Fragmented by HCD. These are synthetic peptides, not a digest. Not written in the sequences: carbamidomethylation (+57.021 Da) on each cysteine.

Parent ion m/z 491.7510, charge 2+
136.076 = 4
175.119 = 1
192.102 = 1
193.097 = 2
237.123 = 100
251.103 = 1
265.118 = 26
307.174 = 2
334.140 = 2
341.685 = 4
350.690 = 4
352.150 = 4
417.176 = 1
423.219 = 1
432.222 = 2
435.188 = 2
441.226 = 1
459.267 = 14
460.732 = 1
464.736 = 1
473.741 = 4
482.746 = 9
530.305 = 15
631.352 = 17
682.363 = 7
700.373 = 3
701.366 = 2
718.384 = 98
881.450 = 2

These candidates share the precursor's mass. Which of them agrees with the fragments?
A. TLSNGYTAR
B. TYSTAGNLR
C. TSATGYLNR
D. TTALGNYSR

TYSTAGNLR, candidate B. A count of matched b and y ions gives 3 for A, 9 for B, 3 for C and 3 for D.

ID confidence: 0.99
Assignments:
- y1, 175.12
- y4, 459.27
- y5, 530.31
- y6, 631.35
- y7, 718.38
- y8, 881.45
- y8^2+, 441.23
- b2, 265.12
- b3, 352.15
- y6-H2O^2+, 307.17
- y7-H2O, 700.37
- y7-H2O^2+, 350.69
- y8-H2O^2+, 432.22
- b3-H2O, 334.14
- b4-H2O, 435.19
- a2, 237.12
- prec-H2O^2+, 482.75
- YS internal, 251.10
- Y immonium, 136.08